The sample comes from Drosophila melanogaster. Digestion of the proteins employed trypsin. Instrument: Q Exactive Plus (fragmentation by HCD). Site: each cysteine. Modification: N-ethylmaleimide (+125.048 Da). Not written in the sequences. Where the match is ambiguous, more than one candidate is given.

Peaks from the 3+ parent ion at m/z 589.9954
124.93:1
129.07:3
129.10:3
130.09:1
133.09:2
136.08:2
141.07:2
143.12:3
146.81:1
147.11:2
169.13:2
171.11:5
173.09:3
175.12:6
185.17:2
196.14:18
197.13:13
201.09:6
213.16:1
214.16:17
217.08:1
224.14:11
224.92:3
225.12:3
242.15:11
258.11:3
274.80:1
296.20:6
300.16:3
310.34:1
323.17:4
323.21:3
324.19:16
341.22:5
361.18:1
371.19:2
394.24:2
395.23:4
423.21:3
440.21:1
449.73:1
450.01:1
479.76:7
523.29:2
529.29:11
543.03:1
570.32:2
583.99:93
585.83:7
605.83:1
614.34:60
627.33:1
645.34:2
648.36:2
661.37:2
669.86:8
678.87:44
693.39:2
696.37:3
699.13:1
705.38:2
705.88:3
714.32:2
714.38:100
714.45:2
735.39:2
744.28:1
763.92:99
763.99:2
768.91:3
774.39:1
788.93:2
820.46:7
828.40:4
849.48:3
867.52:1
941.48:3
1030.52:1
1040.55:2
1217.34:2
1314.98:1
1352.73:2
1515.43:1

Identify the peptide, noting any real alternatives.
1. QLVAEGLVLAEQRGER, 0.99

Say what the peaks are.
int(VA-CO) = 143.12; int(VA) = 171.11; int(AE-CO) = 173.09; y1 = 175.12; int(LV-CO) = 185.17; int(AE) = 201.09; int(LV) = 213.16; a2 = 214.16; b2-H2O = 224.14; b2-NH3 = 225.12; b2 = 242.15; int(EQ) = 258.11; int(VAE) = 300.16; y5²⁺ = 323.17; b3-H2O = 323.21; b3-NH3 = 324.19; b3 = 341.22; y3 = 361.18; int(AEGL) = 371.19; b4-H2O = 394.24; b4-NH3 = 395.23; y7²⁺ = 423.21; y8²⁺ = 479.76; b5-H2O = 523.29; y9²⁺ = 529.29; precursor-H2O³⁺ = 583.99; y10²⁺ = 585.83; y11-NH3²⁺ = 605.83; y11²⁺ = 614.34; y5-H2O = 627.33; y5 = 645.34; y12-H2O²⁺ = 669.86; y12²⁺ = 678.87; b7-H2O = 693.39; y13-H2O²⁺ = 705.38; y13-H2O²⁺ 13C = 705.88; y13²⁺ = 714.38; y14²⁺ = 763.92; y6 = 774.39; y15²⁺ = 820.46; y7-NH3 = 828.40; y8-NH3 = 941.48; y9-NH3 = 1040.55

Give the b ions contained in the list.
b2 and b3.

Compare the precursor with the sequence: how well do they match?
Calculated m/z 589.9952 implies an error of +0.3 ppm.

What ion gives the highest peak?
Peak m/z 714.38 -> y13²⁺: the last 13 residues (AEGLVLAEQRGER), charge 2+.

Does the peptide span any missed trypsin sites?
missed=1; after R13.